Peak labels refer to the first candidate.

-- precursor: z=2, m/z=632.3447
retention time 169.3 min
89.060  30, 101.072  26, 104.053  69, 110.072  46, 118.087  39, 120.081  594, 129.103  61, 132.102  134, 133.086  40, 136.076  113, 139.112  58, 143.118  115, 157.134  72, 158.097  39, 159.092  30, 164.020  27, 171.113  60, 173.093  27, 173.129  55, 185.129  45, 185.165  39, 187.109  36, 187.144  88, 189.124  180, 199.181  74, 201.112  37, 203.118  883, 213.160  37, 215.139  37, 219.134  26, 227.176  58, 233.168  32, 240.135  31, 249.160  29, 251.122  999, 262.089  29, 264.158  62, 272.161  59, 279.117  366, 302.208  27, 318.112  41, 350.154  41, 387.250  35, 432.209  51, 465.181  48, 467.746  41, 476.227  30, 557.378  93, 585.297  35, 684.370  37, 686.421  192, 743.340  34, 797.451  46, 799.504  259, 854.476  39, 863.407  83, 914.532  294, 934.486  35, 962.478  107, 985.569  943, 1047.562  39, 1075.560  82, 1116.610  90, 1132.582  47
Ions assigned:
132.102	y1 +L
189.124	y2 +G
302.208	y3 +L
557.378	y5 +RV
686.421	y6 +E
799.504	y7 +L
914.532	y8 +D
985.569	y9 +A
1116.610	y10 +M
279.117	b2 +FM
350.154	b3 +A
465.181	b4 +D
863.407	b7 +LER
432.209	b7^2+
962.478	b8 +V
1075.560	b9 +L
1132.582	b10 +G
171.113	y2-18
251.122	a2
934.486	a8
1047.562	a9
185.165	int. VL-28
213.160	int. VL
318.112	int. MAD
104.053	M immonium
120.081	F immonium
Top candidate: FMADLERVLGL (secure, 99%)
Mods: none
Elemental formula: C57H94N14O16S
Share of listed intensity explained: 66%
Bond coverage: 10 of 10
From protein: Protein Shroom1 (SHROOM1, Q2M3G4)
Position in protein: 705-715
Taxon: Homo sapiens
Order not fixed by the main ion series: none

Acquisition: The analysed material came from Homo sapiens. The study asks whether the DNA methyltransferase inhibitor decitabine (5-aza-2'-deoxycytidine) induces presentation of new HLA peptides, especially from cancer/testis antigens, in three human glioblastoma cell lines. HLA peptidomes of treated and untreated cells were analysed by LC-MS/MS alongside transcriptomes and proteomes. Conditions of this sample: material: glioblastoma cell line cells. Ion dissociation was performed by HCD.